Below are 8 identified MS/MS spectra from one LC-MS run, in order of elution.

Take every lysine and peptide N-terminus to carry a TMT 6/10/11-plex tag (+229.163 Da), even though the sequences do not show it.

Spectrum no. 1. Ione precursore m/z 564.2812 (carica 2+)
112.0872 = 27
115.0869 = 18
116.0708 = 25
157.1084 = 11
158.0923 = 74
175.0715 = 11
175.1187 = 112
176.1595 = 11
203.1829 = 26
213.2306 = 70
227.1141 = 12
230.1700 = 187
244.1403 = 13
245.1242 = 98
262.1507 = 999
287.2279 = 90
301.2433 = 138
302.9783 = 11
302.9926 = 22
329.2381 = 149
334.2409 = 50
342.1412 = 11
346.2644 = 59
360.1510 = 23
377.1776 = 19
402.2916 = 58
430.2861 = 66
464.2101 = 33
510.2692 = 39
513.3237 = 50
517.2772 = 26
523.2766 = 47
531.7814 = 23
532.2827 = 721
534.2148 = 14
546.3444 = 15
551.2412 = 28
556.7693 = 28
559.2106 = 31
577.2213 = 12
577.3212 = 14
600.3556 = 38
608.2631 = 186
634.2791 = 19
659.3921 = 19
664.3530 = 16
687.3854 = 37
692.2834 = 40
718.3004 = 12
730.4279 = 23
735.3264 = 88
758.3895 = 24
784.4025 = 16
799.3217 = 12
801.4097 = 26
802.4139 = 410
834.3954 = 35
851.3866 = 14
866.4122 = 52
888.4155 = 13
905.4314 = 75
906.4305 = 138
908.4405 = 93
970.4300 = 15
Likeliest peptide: VTM[Oxidation]SSDSR (0.99)
Intensity explained: 72%; Bonds covered: 7 of 7; Residues whose order the peaks leave open: none
Identified fragments:
112.0872 = 27 (immonium R-NH3)
115.0869 = 18 (n/a)
116.0708 = 25 (n/a)
157.1084 = 11 (y(1)-H2O)
158.0923 = 74 (y(1)-NH3)
175.0715 = 11 (n/a)
175.1187 = 112 (y(1))
176.1595 = 11 (n/a)
203.1829 = 26 (n/a)
213.2306 = 70 (n/a)
227.1141 = 12 (n/a)
230.1700 = 187 (whole tag)
244.1403 = 13 (y(2)-H2O)
245.1242 = 98 (y(2)-NH3)
262.1507 = 999 (y(2))
287.2279 = 90 (n/a)
301.2433 = 138 (a(1))
302.9783 = 11 (n/a)
302.9926 = 22 (n/a)
329.2381 = 149 (b(1))
334.2409 = 50 (n/a)
342.1412 = 11 (n/a)
346.2644 = 59 (n/a)
360.1510 = 23 (y(3)-NH3)
377.1776 = 19 (y(3))
402.2916 = 58 (a(2))
430.2861 = 66 (b(2))
464.2101 = 33 (y(4))
510.2692 = 39 (n/a)
513.3237 = 50 (b(3)-CH4SO)
517.2772 = 26 (n/a)
523.2766 = 47 (n/a)
531.7814 = 23 (n/a)
532.2827 = 721 (precursor-CH4SO²⁺)
534.2148 = 14 (y(5)-NH3)
546.3444 = 15 (n/a)
551.2412 = 28 (y(5))
556.7693 = 28 (n/a)
559.2106 = 31 (n/a)
577.2213 = 12 (n/a)
577.3212 = 14 (b(3))
600.3556 = 38 (b(4)-CH4SO)
608.2631 = 186 (n/a)
634.2791 = 19 (y(6)-CH4SO)
659.3921 = 19 (n/a)
664.3530 = 16 (b(4))
687.3854 = 37 (b(5)-CH4SO)
692.2834 = 40 (n/a)
718.3004 = 12 (n/a)
730.4279 = 23 (n/a)
735.3264 = 88 (y(7)-CH4SO)
758.3895 = 24 (n/a)
784.4025 = 16 (n/a)
799.3217 = 12 (y(7))
801.4097 = 26 (n/a)
802.4139 = 410 (b(6)-CH4SO)
834.3954 = 35 (n/a)
851.3866 = 14 (n/a)
866.4122 = 52 (b(6))
888.4155 = 13 (n/a)
905.4314 = 75 (n/a)
906.4305 = 138 (n/a)
908.4405 = 93 (n/a)
970.4300 = 15 (n/a)

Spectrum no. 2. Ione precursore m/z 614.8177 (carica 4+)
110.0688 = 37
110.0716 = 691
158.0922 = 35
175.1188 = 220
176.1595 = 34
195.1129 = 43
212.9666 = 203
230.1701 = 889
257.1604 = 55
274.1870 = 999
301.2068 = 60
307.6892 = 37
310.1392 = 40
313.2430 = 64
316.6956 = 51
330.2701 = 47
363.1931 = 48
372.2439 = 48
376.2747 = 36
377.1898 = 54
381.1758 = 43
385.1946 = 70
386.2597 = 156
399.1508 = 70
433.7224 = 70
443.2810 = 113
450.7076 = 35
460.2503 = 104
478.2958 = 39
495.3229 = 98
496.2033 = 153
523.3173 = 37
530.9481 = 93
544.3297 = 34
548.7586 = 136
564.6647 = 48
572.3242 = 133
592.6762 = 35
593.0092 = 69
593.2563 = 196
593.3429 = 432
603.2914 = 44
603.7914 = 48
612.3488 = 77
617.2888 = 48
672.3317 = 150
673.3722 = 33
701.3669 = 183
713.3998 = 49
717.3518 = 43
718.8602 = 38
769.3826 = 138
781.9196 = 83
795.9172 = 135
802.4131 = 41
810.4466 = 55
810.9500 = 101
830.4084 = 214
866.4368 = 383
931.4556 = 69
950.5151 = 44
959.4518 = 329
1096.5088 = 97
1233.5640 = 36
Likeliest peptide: AAAEEEEHHKPPPDADVR (0.99)
Intensity explained: 76%; Bonds covered: 16 of 17; Residues whose order the peaks leave open: P13-D14
Identified fragments:
110.0688 = 37 (n/a)
110.0716 = 691 (immonium H)
158.0922 = 35 (y(1)-NH3)
175.1188 = 220 (y(1))
176.1595 = 34 (n/a)
195.1129 = 43 (y(3)²⁺)
212.9666 = 203 (n/a)
230.1701 = 889 (whole tag)
257.1604 = 55 (y(2)-NH3)
274.1870 = 999 (y(2))
301.2068 = 60 (b(1))
307.6892 = 37 (n/a)
310.1392 = 40 (internal PPD)
313.2430 = 64 (n/a)
316.6956 = 51 (n/a)
330.2701 = 47 (n/a)
363.1931 = 48 (n/a)
372.2439 = 48 (b(2))
376.2747 = 36 (n/a)
377.1898 = 54 (n/a)
381.1758 = 43 (internal PPDA)
385.1946 = 70 (y(7)²⁺)
386.2597 = 156 (n/a)
399.1508 = 70 (internal PDAD)
433.7224 = 70 (y(8)²⁺)
443.2810 = 113 (b(3))
450.7076 = 35 (n/a)
460.2503 = 104 (y(4))
478.2958 = 39 (n/a)
495.3229 = 98 (internal HK)
496.2033 = 153 (internal PPDAD)
523.3173 = 37 (n/a)
530.9481 = 93 (b(10)³⁺)
544.3297 = 34 (a(4))
548.7586 = 136 (b(8)²⁺)
564.6647 = 48 (n/a)
572.3242 = 133 (b(4))
592.6762 = 35 (n/a)
593.0092 = 69 (n/a)
593.2563 = 196 (internal PPPDAD)
593.3429 = 432 (n/a)
603.2914 = 44 (n/a)
603.7914 = 48 (n/a)
612.3488 = 77 (y(9)²⁺)
617.2888 = 48 (b(9)²⁺)
672.3317 = 150 (y(6))
673.3722 = 33 (a(5))
701.3669 = 183 (b(5))
713.3998 = 49 (n/a)
717.3518 = 43 (n/a)
718.8602 = 38 (n/a)
769.3826 = 138 (y(7))
781.9196 = 83 (n/a)
795.9172 = 135 (b(10)²⁺)
802.4131 = 41 (a(6))
810.4466 = 55 (n/a)
810.9500 = 101 (n/a)
830.4084 = 214 (b(6))
866.4368 = 383 (y(8))
931.4556 = 69 (a(7))
950.5151 = 44 (n/a)
959.4518 = 329 (b(7))
1096.5088 = 97 (b(8))
1233.5640 = 36 (b(9))

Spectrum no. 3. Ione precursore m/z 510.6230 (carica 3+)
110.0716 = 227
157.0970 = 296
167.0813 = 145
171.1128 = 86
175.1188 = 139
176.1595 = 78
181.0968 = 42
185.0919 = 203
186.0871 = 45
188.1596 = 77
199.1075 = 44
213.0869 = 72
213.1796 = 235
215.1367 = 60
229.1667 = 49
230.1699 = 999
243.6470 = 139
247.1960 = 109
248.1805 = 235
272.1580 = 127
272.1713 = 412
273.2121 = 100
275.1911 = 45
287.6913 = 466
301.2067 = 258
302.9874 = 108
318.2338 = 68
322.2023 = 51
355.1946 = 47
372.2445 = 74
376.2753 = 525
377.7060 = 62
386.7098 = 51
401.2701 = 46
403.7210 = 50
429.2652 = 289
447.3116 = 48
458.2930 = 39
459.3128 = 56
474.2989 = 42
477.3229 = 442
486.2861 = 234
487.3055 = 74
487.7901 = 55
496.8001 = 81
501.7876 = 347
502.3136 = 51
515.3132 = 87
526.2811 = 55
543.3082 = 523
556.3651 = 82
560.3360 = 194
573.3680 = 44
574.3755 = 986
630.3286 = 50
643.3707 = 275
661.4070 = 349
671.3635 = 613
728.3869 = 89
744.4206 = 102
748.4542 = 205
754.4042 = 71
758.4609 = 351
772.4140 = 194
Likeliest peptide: AQGGQTPSPTK (0.99)
Intensity explained: 68%; Bonds covered: 10 of 10; Residues whose order the peaks leave open: none
Identified fragments:
110.0716 = 227 (n/a)
157.0970 = 296 (internal PS-CO)
167.0813 = 145 (internal PS-H2O)
171.1128 = 86 (internal TP-CO)
175.1188 = 139 (n/a)
176.1595 = 78 (n/a)
181.0968 = 42 (internal TP-H2O)
185.0919 = 203 (internal PS)
186.0871 = 45 (internal QG)
188.1596 = 77 (n/a)
199.1075 = 44 (internal TP)
213.0869 = 72 (n/a)
213.1796 = 235 (n/a)
215.1367 = 60 (n/a)
229.1667 = 49 (n/a)
230.1699 = 999 (whole tag)
243.6470 = 139 (n/a)
247.1960 = 109 (n/a)
248.1805 = 235 (n/a)
272.1580 = 127 (n/a)
272.1713 = 412 (n/a)
273.2121 = 100 (a(1))
275.1911 = 45 (n/a)
287.6913 = 466 (y(3)²⁺)
301.2067 = 258 (b(1))
302.9874 = 108 (n/a)
318.2338 = 68 (n/a)
322.2023 = 51 (y(4)-H2O²⁺)
355.1946 = 47 (n/a)
372.2445 = 74 (n/a)
376.2753 = 525 (y(1))
377.7060 = 62 (n/a)
386.7098 = 51 (n/a)
401.2701 = 46 (a(2))
403.7210 = 50 (n/a)
429.2652 = 289 (b(2))
447.3116 = 48 (n/a)
458.2930 = 39 (a(3))
459.3128 = 56 (y(2)-H2O)
474.2989 = 42 (n/a)
477.3229 = 442 (y(2))
486.2861 = 234 (b(3))
487.3055 = 74 (n/a)
487.7901 = 55 (n/a)
496.8001 = 81 (n/a)
501.7876 = 347 (n/a)
502.3136 = 51 (n/a)
515.3132 = 87 (a(4))
526.2811 = 55 (b(4)-NH3)
543.3082 = 523 (b(4))
556.3651 = 82 (y(3)-H2O)
560.3360 = 194 (n/a)
573.3680 = 44 (n/a)
574.3755 = 986 (y(3))
630.3286 = 50 (n/a)
643.3707 = 275 (a(5))
661.4070 = 349 (y(4))
671.3635 = 613 (b(5))
728.3869 = 89 (n/a)
744.4206 = 102 (a(6))
748.4542 = 205 (n/a)
754.4042 = 71 (b(6)-H2O)
758.4609 = 351 (y(5))
772.4140 = 194 (b(6))

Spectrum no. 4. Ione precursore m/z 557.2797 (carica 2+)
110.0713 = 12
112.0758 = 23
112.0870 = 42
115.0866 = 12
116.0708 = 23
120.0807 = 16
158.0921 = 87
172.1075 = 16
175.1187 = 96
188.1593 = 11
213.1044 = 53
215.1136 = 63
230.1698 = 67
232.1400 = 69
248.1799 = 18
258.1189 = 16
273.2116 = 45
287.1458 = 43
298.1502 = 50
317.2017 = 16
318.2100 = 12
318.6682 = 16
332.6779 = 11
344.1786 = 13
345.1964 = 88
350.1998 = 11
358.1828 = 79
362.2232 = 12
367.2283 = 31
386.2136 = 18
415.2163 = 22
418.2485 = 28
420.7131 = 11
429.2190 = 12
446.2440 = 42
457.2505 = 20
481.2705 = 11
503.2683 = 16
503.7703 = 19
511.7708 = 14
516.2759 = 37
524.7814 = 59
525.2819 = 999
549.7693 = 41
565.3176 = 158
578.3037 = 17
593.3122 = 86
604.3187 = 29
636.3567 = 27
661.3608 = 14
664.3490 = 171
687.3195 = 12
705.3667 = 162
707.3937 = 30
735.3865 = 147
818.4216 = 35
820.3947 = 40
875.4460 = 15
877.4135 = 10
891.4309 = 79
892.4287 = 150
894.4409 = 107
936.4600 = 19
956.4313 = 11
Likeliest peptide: DTFAAM[Oxidation]GR (0.99)
Intensity explained: 67%; Bonds covered: 7 of 7; Residues whose order the peaks leave open: none
Identified fragments:
110.0713 = 12 (n/a)
112.0758 = 23 (n/a)
112.0870 = 42 (immonium R-NH3)
115.0866 = 12 (n/a)
116.0708 = 23 (n/a)
120.0807 = 16 (immonium F)
158.0921 = 87 (y(1)-NH3)
172.1075 = 16 (n/a)
175.1187 = 96 (y(1))
188.1593 = 11 (n/a)
213.1044 = 53 (n/a)
215.1136 = 63 (y(2)-NH3)
230.1698 = 67 (whole tag)
232.1400 = 69 (y(2))
248.1799 = 18 (n/a)
258.1189 = 16 (n/a)
273.2116 = 45 (n/a)
287.1458 = 43 (n/a)
298.1502 = 50 (n/a)
317.2017 = 16 (a(1))
318.2100 = 12 (n/a)
318.6682 = 16 (n/a)
332.6779 = 11 (n/a)
344.1786 = 13 (n/a)
345.1964 = 88 (b(1))
350.1998 = 11 (n/a)
358.1828 = 79 (n/a)
362.2232 = 12 (n/a)
367.2283 = 31 (n/a)
386.2136 = 18 (y(4)-CH4SO)
415.2163 = 22 (n/a)
418.2485 = 28 (a(2))
420.7131 = 11 (n/a)
429.2190 = 12 (n/a)
446.2440 = 42 (b(2))
457.2505 = 20 (y(5)-CH4SO)
481.2705 = 11 (n/a)
503.2683 = 16 (n/a)
503.7703 = 19 (n/a)
511.7708 = 14 (n/a)
516.2759 = 37 (n/a)
524.7814 = 59 (n/a)
525.2819 = 999 (precursor-CH4SO²⁺)
549.7693 = 41 (n/a)
565.3176 = 158 (a(3))
578.3037 = 17 (n/a)
593.3122 = 86 (b(3))
604.3187 = 29 (y(6)-CH4SO)
636.3567 = 27 (a(4))
661.3608 = 14 (n/a)
664.3490 = 171 (b(4))
687.3195 = 12 (n/a)
705.3667 = 162 (y(7)-CH4SO)
707.3937 = 30 (a(5))
735.3865 = 147 (b(5))
818.4216 = 35 (b(6)-CH4SO)
820.3947 = 40 (n/a)
875.4460 = 15 (b(7)-CH4SO)
877.4135 = 10 (n/a)
891.4309 = 79 (n/a)
892.4287 = 150 (n/a)
894.4409 = 107 (n/a)
936.4600 = 19 (n/a)
956.4313 = 11 (n/a)

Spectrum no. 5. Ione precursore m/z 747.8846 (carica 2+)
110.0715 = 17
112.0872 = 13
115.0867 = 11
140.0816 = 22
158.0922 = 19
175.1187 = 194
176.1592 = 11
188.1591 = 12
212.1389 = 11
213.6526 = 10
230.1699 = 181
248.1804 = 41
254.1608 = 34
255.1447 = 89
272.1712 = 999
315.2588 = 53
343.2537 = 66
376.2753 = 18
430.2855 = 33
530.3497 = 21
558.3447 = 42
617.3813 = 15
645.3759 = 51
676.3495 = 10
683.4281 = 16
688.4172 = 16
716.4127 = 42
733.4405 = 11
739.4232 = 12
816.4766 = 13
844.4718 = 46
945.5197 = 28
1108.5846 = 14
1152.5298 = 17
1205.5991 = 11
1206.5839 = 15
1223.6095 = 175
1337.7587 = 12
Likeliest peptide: ISQSAQTYDPR (0.99)
Intensity explained: 91%; Bonds covered: 10 of 10; Residues whose order the peaks leave open: none
Identified fragments:
110.0715 = 17 (n/a)
112.0872 = 13 (immonium R-NH3)
115.0867 = 11 (n/a)
140.0816 = 22 (n/a)
158.0922 = 19 (y(1)-NH3)
175.1187 = 194 (y(1))
176.1592 = 11 (n/a)
188.1591 = 12 (n/a)
212.1389 = 11 (n/a)
213.6526 = 10 (n/a)
230.1699 = 181 (whole tag)
248.1804 = 41 (n/a)
254.1608 = 34 (y(2)-H2O)
255.1447 = 89 (y(2)-NH3)
272.1712 = 999 (y(2))
315.2588 = 53 (a(1))
343.2537 = 66 (b(1))
376.2753 = 18 (n/a)
430.2855 = 33 (b(2))
530.3497 = 21 (a(3))
558.3447 = 42 (b(3))
617.3813 = 15 (a(4))
645.3759 = 51 (b(4))
676.3495 = 10 (n/a)
683.4281 = 16 (n/a)
688.4172 = 16 (a(5))
716.4127 = 42 (b(5))
733.4405 = 11 (n/a)
739.4232 = 12 (n/a)
816.4766 = 13 (a(6))
844.4718 = 46 (b(6))
945.5197 = 28 (b(7))
1108.5846 = 14 (b(8))
1152.5298 = 17 (y(10))
1205.5991 = 11 (b(9)-H2O)
1206.5839 = 15 (b(9)-NH3)
1223.6095 = 175 (b(9))
1337.7587 = 12 (n/a)

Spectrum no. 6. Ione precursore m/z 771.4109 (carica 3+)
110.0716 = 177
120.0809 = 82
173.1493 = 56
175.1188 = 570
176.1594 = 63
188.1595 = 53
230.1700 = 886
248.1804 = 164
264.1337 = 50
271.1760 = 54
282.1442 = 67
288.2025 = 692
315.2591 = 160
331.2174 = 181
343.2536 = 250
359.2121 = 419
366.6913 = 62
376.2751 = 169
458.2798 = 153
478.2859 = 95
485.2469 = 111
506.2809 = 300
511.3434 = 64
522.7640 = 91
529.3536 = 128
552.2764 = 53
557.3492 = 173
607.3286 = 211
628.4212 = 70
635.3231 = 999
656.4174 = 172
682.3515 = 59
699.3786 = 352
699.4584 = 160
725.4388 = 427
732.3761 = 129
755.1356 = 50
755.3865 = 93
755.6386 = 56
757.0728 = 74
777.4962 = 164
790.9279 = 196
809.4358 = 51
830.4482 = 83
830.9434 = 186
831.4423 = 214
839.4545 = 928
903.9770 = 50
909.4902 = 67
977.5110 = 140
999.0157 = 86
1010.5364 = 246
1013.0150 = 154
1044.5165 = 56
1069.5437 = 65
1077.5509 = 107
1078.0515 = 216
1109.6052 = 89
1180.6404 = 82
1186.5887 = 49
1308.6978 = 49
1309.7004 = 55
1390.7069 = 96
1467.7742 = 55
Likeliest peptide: EFEPPSAGAAVTARPGQEIR (0.90)
Intensity explained: 67%; Bonds covered: 9 of 19; Residues whose order the peaks leave open: P5-G8, V11-R14, P15-E18
Identified fragments:
110.0716 = 177 (n/a)
120.0809 = 82 (immonium F)
173.1493 = 56 (n/a)
175.1188 = 570 (y(1))
176.1594 = 63 (n/a)
188.1595 = 53 (n/a)
230.1700 = 886 (whole tag)
248.1804 = 164 (n/a)
264.1337 = 50 (internal PPS-H2O)
271.1760 = 54 (y(2)-NH3)
282.1442 = 67 (internal PPS)
288.2025 = 692 (y(2))
315.2591 = 160 (n/a)
331.2174 = 181 (a(1))
343.2536 = 250 (n/a)
359.2121 = 419 (b(1))
366.6913 = 62 (n/a)
376.2751 = 169 (n/a)
458.2798 = 153 (n/a)
478.2859 = 95 (a(2))
485.2469 = 111 (n/a)
506.2809 = 300 (b(2))
511.3434 = 64 (n/a)
522.7640 = 91 (n/a)
529.3536 = 128 (n/a)
552.2764 = 53 (n/a)
557.3492 = 173 (n/a)
607.3286 = 211 (a(3))
628.4212 = 70 (n/a)
635.3231 = 999 (b(3))
656.4174 = 172 (n/a)
682.3515 = 59 (y(6)-NH3)
699.3786 = 352 (y(6))
699.4584 = 160 (n/a)
725.4388 = 427 (n/a)
732.3761 = 129 (b(4))
755.1356 = 50 (n/a)
755.3865 = 93 (n/a)
755.6386 = 56 (n/a)
757.0728 = 74 (n/a)
777.4962 = 164 (n/a)
790.9279 = 196 (y(16)²⁺)
809.4358 = 51 (n/a)
830.4482 = 83 (y(17)-H2O²⁺)
830.9434 = 186 (y(17)-NH3²⁺)
831.4423 = 214 (y(17)-NH3²⁺ 13C)
839.4545 = 928 (y(17)²⁺)
903.9770 = 50 (y(18)²⁺)
909.4902 = 67 (y(8)-NH3)
977.5110 = 140 (y(19)²⁺)
999.0157 = 86 (n/a)
1010.5364 = 246 (y(9)-NH3)
1013.0150 = 154 (b(18)²⁺)
1044.5165 = 56 (b(8))
1069.5437 = 65 (n/a)
1077.5509 = 107 (n/a)
1078.0515 = 216 (n/a)
1109.6052 = 89 (y(10)-NH3)
1180.6404 = 82 (y(11)-NH3)
1186.5887 = 49 (b(10))
1308.6978 = 49 (y(13)-NH3)
1309.7004 = 55 (y(13)-NH3 13C)
1390.7069 = 96 (n/a)
1467.7742 = 55 (n/a)

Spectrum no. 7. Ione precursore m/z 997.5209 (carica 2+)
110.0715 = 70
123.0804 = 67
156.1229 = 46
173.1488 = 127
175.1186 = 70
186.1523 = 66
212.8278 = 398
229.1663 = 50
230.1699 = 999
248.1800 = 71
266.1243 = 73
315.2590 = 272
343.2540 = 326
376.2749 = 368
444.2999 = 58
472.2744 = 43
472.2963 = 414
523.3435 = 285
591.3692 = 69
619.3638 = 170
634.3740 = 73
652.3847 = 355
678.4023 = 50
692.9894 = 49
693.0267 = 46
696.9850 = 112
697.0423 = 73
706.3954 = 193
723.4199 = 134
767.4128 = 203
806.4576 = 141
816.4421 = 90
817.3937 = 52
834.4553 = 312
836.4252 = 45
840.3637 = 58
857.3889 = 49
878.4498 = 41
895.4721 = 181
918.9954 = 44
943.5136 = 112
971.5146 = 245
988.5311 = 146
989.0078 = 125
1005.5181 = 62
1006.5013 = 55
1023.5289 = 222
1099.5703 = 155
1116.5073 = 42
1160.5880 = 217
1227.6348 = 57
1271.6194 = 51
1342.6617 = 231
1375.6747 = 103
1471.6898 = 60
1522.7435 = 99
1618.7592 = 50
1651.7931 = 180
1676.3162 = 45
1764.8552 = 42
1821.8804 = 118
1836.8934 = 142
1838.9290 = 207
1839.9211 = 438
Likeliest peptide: IEFSQHQQDEFK (0.99)
Intensity explained: 71%; Bonds covered: 11 of 11; Residues whose order the peaks leave open: none
Identified fragments:
110.0715 = 70 (immonium H)
123.0804 = 67 (n/a)
156.1229 = 46 (n/a)
173.1488 = 127 (n/a)
175.1186 = 70 (n/a)
186.1523 = 66 (n/a)
212.8278 = 398 (n/a)
229.1663 = 50 (n/a)
230.1699 = 999 (whole tag)
248.1800 = 71 (n/a)
266.1243 = 73 (internal QH)
315.2590 = 272 (a(1))
343.2540 = 326 (b(1))
376.2749 = 368 (y(1))
444.2999 = 58 (a(2))
472.2744 = 43 (n/a)
472.2963 = 414 (b(2))
523.3435 = 285 (y(2))
591.3692 = 69 (a(3))
619.3638 = 170 (b(3))
634.3740 = 73 (y(3)-H2O)
652.3847 = 355 (y(3))
678.4023 = 50 (a(4))
692.9894 = 49 (n/a)
693.0267 = 46 (n/a)
696.9850 = 112 (n/a)
697.0423 = 73 (n/a)
706.3954 = 193 (b(4))
723.4199 = 134 (n/a)
767.4128 = 203 (y(4))
806.4576 = 141 (a(5))
816.4421 = 90 (b(5)-H2O)
817.3937 = 52 (y(11)-H2O²⁺)
834.4553 = 312 (b(5))
836.4252 = 45 (n/a)
840.3637 = 58 (n/a)
857.3889 = 49 (n/a)
878.4498 = 41 (y(5)-NH3)
895.4721 = 181 (y(5))
918.9954 = 44 (n/a)
943.5136 = 112 (a(6))
971.5146 = 245 (b(6))
988.5311 = 146 (n/a)
989.0078 = 125 (precursor-NH3²⁺)
1005.5181 = 62 (y(6)-H2O)
1006.5013 = 55 (y(6)-NH3)
1023.5289 = 222 (y(6))
1099.5703 = 155 (b(7))
1116.5073 = 42 (n/a)
1160.5880 = 217 (y(7))
1227.6348 = 57 (b(8))
1271.6194 = 51 (y(8)-NH3)
1342.6617 = 231 (b(9))
1375.6747 = 103 (y(9))
1471.6898 = 60 (b(10))
1522.7435 = 99 (y(10))
1618.7592 = 50 (b(11))
1651.7931 = 180 (y(11))
1676.3162 = 45 (n/a)
1764.8552 = 42 (n/a)
1821.8804 = 118 (n/a)
1836.8934 = 142 (n/a)
1838.9290 = 207 (n/a)
1839.9211 = 438 (n/a)

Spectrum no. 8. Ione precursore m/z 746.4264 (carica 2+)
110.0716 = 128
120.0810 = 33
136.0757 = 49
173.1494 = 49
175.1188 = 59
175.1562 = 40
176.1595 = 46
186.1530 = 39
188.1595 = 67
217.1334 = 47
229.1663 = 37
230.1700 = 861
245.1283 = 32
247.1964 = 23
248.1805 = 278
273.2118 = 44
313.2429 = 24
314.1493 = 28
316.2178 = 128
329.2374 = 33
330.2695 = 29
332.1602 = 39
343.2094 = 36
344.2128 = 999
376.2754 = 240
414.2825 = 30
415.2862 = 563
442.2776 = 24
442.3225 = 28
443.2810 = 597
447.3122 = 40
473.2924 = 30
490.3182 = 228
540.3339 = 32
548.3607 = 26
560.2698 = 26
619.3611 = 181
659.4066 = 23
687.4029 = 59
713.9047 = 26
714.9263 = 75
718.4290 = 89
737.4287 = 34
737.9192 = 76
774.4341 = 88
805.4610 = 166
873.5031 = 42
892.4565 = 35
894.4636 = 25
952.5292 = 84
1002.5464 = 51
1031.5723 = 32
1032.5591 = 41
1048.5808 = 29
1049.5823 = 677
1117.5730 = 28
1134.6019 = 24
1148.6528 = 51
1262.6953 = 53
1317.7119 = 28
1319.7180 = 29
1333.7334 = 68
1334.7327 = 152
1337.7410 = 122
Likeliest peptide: NVPFSVENK (0.99)
Intensity explained: 75%; Bonds covered: 8 of 8; Residues whose order the peaks leave open: none
Identified fragments:
110.0716 = 128 (n/a)
120.0810 = 33 (immonium F)
136.0757 = 49 (n/a)
173.1494 = 49 (n/a)
175.1188 = 59 (n/a)
175.1562 = 40 (n/a)
176.1595 = 46 (n/a)
186.1530 = 39 (n/a)
188.1595 = 67 (n/a)
217.1334 = 47 (internal PF-CO)
229.1663 = 37 (n/a)
230.1700 = 861 (whole tag)
245.1283 = 32 (internal PF)
247.1964 = 23 (n/a)
248.1805 = 278 (n/a)
273.2118 = 44 (n/a)
313.2429 = 24 (n/a)
314.1493 = 28 (internal PFS-H2O)
316.2178 = 128 (a(1))
329.2374 = 33 (n/a)
330.2695 = 29 (n/a)
332.1602 = 39 (internal PFS)
343.2094 = 36 (n/a)
344.2128 = 999 (b(1))
376.2754 = 240 (y(1))
414.2825 = 30 (n/a)
415.2862 = 563 (a(2))
442.2776 = 24 (n/a)
442.3225 = 28 (n/a)
443.2810 = 597 (b(2))
447.3122 = 40 (n/a)
473.2924 = 30 (y(2)-NH3)
490.3182 = 228 (y(2))
540.3339 = 32 (b(3))
548.3607 = 26 (n/a)
560.2698 = 26 (internal PFSVE)
619.3611 = 181 (y(3))
659.4066 = 23 (a(4))
687.4029 = 59 (b(4))
713.9047 = 26 (n/a)
714.9263 = 75 (n/a)
718.4290 = 89 (y(4))
737.4287 = 34 (precursor-H2O²⁺)
737.9192 = 76 (precursor-NH3²⁺)
774.4341 = 88 (b(5))
805.4610 = 166 (y(5))
873.5031 = 42 (b(6))
892.4565 = 35 (n/a)
894.4636 = 25 (n/a)
952.5292 = 84 (y(6))
1002.5464 = 51 (b(7))
1031.5723 = 32 (y(7)-H2O)
1032.5591 = 41 (y(7)-NH3)
1048.5808 = 29 (n/a)
1049.5823 = 677 (y(7))
1117.5730 = 28 (n/a)
1134.6019 = 24 (n/a)
1148.6528 = 51 (y(8))
1262.6953 = 53 (n/a)
1317.7119 = 28 (n/a)
1319.7180 = 29 (n/a)
1333.7334 = 68 (n/a)
1334.7327 = 152 (n/a)
1337.7410 = 122 (n/a)

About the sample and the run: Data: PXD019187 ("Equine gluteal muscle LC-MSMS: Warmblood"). The sample was obtained from Equus caballus. Snap-frozen gluteal muscle in RIPA buffer; FASP trypsin digest; C18 desalting; TMT10 labelling, pooled; OFFGEL fractionation into 12 fractions; EASY-nLC 1200 C18 nano-LC; Q Exactive HF-X, top 20 HCD. The sample: strain: Warmblood; material: gluteus medius muscle; mixed groups: myofibrillar myopathy and control horses in one TMT10 set; extract: RIPA buffer protein extract, tryptic peptides. The digestion used trypsin.